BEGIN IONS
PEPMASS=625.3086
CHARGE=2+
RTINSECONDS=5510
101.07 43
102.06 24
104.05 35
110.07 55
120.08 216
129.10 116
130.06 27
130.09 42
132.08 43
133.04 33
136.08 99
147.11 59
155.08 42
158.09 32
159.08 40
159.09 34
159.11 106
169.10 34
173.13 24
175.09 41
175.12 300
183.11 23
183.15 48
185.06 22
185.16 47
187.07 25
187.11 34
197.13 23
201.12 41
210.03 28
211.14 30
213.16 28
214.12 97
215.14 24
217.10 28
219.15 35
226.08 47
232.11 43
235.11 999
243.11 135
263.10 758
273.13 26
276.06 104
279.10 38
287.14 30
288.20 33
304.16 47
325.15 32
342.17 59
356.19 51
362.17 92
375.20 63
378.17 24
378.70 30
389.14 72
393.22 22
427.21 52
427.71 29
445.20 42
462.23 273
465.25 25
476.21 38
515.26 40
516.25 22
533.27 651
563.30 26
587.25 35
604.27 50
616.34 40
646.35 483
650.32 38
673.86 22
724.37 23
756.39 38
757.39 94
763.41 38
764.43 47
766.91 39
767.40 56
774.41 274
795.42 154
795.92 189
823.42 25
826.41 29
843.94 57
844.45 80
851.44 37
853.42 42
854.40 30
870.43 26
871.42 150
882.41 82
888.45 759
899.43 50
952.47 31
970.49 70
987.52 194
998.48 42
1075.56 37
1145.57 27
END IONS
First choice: DFVNQLASAER (0.99)
PTMs: none | Theoretical neutral mass: 1248.6099 Da | Mass error: -5.8 ppm | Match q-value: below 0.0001 | Measured neutral mass: 1248.603 Da
Identified fragments: 175.12: y1, 304.16: y2, 375.20: y3, 462.23: y4, 533.27: y5, 646.35: y6, 774.41: y7, 888.45: y8, 987.52: y9, 263.10: b2, 362.17: b3, 476.21: b4, 604.27: b5, 158.09: y1-NH3, 287.14: y2-NH3, 445.20: y4-NH3, 515.26: y5-H2O, 516.25: y5-NH3, 756.39: y7-H2O, 757.39: y7-NH3, 378.70: y7-H2O 2+, 871.42: y8-NH3, 970.49: y9-NH3, 587.25: b5-NH3, 235.11: a2, 159.08: internal AS, 214.12: internal VN, 243.11: internal NQ, 342.17: internal VNQ, 356.19: internal NQL, 101.07: immonium Q, 102.06: immonium E, 120.08: immonium F

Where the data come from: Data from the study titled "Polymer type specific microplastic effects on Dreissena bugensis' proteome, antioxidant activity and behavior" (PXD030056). Source species: Dreissena rostriformis bugensis. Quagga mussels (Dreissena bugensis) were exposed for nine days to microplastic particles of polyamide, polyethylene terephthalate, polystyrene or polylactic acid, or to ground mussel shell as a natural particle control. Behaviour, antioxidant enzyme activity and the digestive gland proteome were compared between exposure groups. Recorded for this sample: material: digestive gland. The digest was prepared with trypsin. The measurements were made on Q Exactive HF-X.